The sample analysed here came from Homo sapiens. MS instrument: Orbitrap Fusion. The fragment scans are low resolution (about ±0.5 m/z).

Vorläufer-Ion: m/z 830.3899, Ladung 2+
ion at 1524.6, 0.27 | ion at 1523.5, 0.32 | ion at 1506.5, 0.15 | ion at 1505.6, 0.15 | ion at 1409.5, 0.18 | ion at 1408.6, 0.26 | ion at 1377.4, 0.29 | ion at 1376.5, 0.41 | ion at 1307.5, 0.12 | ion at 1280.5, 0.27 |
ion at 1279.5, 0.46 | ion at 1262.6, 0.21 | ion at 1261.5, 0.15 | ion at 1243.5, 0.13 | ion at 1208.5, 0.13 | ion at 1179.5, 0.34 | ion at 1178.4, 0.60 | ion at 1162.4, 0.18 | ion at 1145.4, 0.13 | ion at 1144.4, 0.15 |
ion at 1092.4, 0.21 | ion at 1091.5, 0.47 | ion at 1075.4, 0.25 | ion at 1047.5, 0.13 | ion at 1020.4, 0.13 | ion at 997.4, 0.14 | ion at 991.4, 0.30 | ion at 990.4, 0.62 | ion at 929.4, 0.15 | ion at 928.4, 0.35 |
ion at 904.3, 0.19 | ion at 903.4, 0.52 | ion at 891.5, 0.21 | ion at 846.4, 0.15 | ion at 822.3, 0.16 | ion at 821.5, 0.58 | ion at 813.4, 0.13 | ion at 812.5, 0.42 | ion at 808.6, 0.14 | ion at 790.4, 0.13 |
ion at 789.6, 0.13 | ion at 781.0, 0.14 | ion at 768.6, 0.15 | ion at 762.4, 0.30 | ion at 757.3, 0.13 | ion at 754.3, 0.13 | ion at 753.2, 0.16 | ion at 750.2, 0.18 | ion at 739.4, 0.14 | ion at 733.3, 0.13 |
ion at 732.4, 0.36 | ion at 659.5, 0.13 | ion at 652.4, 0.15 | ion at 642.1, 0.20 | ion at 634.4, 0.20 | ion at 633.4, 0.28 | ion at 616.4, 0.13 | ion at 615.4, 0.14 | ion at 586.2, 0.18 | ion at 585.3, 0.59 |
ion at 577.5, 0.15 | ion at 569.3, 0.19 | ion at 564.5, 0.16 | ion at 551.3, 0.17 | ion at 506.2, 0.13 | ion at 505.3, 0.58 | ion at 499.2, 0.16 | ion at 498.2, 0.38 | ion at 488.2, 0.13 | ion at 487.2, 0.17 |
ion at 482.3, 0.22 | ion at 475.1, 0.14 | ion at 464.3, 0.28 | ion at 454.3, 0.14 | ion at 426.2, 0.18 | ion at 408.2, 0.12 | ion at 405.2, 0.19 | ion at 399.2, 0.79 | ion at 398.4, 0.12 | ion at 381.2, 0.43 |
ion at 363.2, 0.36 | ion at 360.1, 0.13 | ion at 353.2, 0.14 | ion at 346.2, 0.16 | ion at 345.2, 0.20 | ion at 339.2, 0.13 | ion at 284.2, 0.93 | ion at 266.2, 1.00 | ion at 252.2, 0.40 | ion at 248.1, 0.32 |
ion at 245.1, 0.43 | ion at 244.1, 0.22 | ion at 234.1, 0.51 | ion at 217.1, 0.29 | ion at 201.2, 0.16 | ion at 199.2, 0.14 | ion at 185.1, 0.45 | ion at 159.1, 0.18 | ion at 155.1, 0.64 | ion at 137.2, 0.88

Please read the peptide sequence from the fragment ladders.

The precursor, m/z 830.3899 with charge state 2+, has neutral mass 1658.765 Da.

y ions read from the C-terminal end; the starting point is water plus a proton (19.018):
y 155.1: +136.1 = a stretch of undetermined residues
y 284.2: +129.1 = E
y 399.2: +115.0 = D
y 498.2: +99.0 = V
y 585.3: +87.1 = S
y 732.4: +147.1 = F
y 846.4: +114.0 = N
y 903.4: +57.0 = G
y 990.4: +87.0 = S
y 1091.5: +101.1 = T
y 1178.4: +86.9 = S
y 1279.5: +101.1 = T
y 1408.6: +129.1 = E
y 1523.5: +114.9 = D
Between the last y ion and the whole peptide (MH+): 136.3 = a stretch of undetermined residues

b series, read from the N-terminus, beginning at a proton (1.007):
b2 252.2: +251.2 = possibly H + N (order not shown)
b3 381.2: +129.0 = E
b4 482.3: +101.1 = T
b5 569.3: +87.0 = S
b7 757.3: +188.0 = possibly G + M, or S + T (order not shown)
b9 928.4: +171.1 = possibly G + N (order not shown)
b10 1075.4: +147.0 = F
b11 1162.4: +87.0 = S
b12 1261.5: +99.1 = V
b13 1376.5: +115.0 = D
b14 1505.6: +129.1 = E
The last b ion falls 136.2 short of MH+ minus water, which corresponds to a stretch of undetermined residues

The steps fix [136.3 Da]DETSTSGNFSVDE[136.1 Da], where a mass stands for residues that they leave open.

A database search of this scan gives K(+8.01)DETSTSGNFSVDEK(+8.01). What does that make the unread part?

K(+8.01) accounts for the 136.3 gap (calc. 136.109).
K(+8.01) accounts for the 136.1 gap (calc. 136.109).
Total: 1658.761 Da calculated, 1658.765 Da from the precursor.

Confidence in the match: 0.99
Peak identities: 155.1 is y1, 234.1 is b2-H2O, 252.2 is b2, 284.2 is y2, 353.2 is a3, 363.2 is b3-H2O, 381.2 is b3, 399.2 is y3, 464.3 is b4-H2O, 482.3 is b4, 498.2 is y4, 499.2 is y4 isotope, 551.3 is b5-H2O, 569.3 is b5, 585.3 is y5, 586.2 is y5 isotope, 732.4 is y6, 733.3 is y6 isotope, 757.3 is b7, 762.4 is y14++, 821.5 is precursor-H2O++, 846.4 is y7, 903.4 is y8, 904.3 is y8 isotope, 928.4 is b9, 929.4 is b9 isotope, 990.4 is y9, 991.4 is y9 isotope, 1075.4 is b10, 1091.5 is y10, 1092.4 is y10 isotope, 1144.4 is b11-H2O, 1162.4 is b11, 1178.4 is y11, 1179.5 is y11 isotope, 1243.5 is b12-H2O, 1261.5 is b12, 1262.6 is y12-NH3, 1279.5 is y12, 1280.5 is y12 isotope, 1376.5 is b13, 1377.4 is b13 isotope, 1408.6 is y13, 1409.5 is y13 isotope, 1505.6 is b14, 1523.5 is y14, 1524.6 is y14 isotope